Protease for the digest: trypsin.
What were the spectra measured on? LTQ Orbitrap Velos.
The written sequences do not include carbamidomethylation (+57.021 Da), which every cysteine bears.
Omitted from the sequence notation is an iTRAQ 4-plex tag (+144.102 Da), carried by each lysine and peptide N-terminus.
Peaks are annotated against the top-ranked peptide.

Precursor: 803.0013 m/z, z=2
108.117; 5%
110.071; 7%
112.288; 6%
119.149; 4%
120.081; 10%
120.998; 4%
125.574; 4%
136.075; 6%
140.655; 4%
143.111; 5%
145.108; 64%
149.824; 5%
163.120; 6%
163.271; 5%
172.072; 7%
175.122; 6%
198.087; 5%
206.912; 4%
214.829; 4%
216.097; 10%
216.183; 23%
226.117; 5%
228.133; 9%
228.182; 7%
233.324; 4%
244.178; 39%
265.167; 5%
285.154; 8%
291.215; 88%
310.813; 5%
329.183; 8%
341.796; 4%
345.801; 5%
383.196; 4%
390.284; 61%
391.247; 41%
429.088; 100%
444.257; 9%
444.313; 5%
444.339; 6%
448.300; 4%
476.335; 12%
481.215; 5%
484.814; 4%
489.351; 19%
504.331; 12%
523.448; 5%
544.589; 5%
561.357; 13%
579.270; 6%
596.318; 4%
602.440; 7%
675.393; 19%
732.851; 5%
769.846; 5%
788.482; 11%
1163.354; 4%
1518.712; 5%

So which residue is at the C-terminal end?
K, that is, lysine.

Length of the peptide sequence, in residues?
Residues: 12.

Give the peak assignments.
291.215 y1 +K, 390.284 y2 +V, 489.351 y3 +V, 602.440 y4 +L, 244.178 b1 +V, 391.247 b2 +F, 504.331 b3 +I, 561.357 b4 +G, 675.393 b5 +N, 788.482 b6 +L, 216.183 a1, 476.335 a3, 172.072 internal GN, 198.087 internal NT-H2O, 216.097 internal NT, 228.133 internal NL, 285.154 internal IGN, 329.183 internal LNT, 120.081 Imm-F, 145.108 intact tag

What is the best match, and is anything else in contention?
VFIGNLNTLVVK (prob. 0.99)

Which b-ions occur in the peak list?
b1, b2, b3, b4, b5 and b6.